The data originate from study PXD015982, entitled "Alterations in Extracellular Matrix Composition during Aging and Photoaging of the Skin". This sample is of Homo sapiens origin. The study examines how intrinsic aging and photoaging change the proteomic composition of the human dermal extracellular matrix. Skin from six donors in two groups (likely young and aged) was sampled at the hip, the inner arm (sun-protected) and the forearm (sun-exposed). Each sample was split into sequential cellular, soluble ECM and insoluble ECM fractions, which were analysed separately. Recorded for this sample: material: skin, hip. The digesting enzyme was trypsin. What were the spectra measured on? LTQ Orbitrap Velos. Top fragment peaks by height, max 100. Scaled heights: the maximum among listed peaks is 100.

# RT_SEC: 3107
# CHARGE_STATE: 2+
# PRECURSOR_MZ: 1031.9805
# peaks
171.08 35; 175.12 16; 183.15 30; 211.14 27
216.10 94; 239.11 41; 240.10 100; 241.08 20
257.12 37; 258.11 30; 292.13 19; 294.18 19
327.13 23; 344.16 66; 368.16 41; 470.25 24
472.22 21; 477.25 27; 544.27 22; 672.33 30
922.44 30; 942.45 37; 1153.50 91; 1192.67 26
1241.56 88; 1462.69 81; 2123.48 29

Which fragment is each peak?
183.15 -> int PL-CO, 211.14 -> int PL, 216.10 -> b2, 240.10 -> int QE-H2O, 257.12 -> int QQ, 258.11 -> int QE, 292.13 -> int YQ, 294.18 -> y2, 327.13 -> b3-NH3, 344.16 -> b3, 472.22 -> b4, 544.27 -> y4, 672.33 -> y5, 922.44 -> y7, 1153.50 -> y9, 1462.69 -> y12

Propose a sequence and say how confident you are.
SQQQEPLVC[+57.0215]ASYQSYFK
Match probability: 0.99

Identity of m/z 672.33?
mz=672.33; ion=y5; description=the last 5 residues (QSYFK), charge 1+

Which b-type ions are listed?
b2, b3 and b4.